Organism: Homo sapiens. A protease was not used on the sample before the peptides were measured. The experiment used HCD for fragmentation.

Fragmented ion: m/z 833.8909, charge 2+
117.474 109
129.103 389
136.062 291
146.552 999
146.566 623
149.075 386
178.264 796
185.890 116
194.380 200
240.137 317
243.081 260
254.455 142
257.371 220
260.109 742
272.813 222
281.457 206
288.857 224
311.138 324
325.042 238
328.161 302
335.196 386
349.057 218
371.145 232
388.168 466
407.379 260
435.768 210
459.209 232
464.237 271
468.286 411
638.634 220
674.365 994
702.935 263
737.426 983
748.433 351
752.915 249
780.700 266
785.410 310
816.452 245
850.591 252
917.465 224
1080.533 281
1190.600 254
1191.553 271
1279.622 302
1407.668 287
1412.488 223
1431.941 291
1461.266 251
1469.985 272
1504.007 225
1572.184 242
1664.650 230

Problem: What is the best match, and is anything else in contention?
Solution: {"MQQAQYDQPLEKST": "99%"}

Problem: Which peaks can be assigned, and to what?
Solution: [(335.196, "y3+"), (464.237, "y4+"), (674.365, "y6+"), (917.465, "y8+"), (1080.533, "y9+"), (1279.622, "y11+"), (1407.668, "y12+"), (260.109, "b2+"), (388.168, "b3+"), (459.209, "b4+"), (785.410, "y7-NH3+"), (1190.600, "y10-H2O+"), (1191.553, "y10-NH3+"), (243.081, "b2-NH3+"), (371.145, "b3-NH3+"), (328.161, "int(QQA)"), (468.286, "int(PLEK)")]

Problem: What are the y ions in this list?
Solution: y3, y4, y6, y8, y9, y11 and y12.

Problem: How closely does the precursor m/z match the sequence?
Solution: A theoretical m/z of 833.8907 puts the error at +0.2 ppm.